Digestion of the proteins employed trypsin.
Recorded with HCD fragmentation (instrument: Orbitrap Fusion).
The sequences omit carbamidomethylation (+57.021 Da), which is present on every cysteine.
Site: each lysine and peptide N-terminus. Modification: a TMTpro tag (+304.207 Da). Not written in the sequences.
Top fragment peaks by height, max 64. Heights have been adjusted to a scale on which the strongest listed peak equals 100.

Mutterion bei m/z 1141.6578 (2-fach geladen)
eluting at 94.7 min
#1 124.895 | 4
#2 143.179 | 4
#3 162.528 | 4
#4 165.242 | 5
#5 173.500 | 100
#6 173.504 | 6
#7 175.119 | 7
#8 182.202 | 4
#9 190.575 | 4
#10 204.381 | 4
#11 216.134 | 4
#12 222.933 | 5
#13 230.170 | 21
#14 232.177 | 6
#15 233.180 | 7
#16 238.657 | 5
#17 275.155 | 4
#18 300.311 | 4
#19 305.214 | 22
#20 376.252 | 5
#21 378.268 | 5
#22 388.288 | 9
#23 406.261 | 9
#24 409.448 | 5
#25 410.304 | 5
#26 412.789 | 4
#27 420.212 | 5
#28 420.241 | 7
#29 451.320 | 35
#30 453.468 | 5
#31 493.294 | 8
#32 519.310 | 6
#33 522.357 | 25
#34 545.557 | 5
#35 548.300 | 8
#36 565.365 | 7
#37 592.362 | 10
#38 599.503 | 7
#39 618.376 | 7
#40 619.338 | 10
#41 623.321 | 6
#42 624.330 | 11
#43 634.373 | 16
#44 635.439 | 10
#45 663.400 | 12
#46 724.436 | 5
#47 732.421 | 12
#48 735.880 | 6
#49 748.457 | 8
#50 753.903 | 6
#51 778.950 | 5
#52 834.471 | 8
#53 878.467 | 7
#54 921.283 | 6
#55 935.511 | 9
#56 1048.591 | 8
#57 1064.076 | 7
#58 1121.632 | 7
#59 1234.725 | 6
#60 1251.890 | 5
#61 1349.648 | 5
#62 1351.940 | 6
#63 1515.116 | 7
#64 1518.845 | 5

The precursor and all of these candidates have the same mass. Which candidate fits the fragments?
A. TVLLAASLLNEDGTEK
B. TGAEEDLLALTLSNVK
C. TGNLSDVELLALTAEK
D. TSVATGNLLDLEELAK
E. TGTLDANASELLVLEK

Which one? D, TSVATGNLLDLEELAK.

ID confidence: 99%
Fragment annotation: y1 = 451.320, y2 = 522.357, y3 = 635.439, y7 = 1121.632, y8 = 1234.725, b1 = 406.261, b2 = 493.294, b3 = 592.362, b4 = 663.400, b7 = 935.511, b8 = 1048.591, b12 = 1518.845, a1 = 378.268, intact tag = 305.214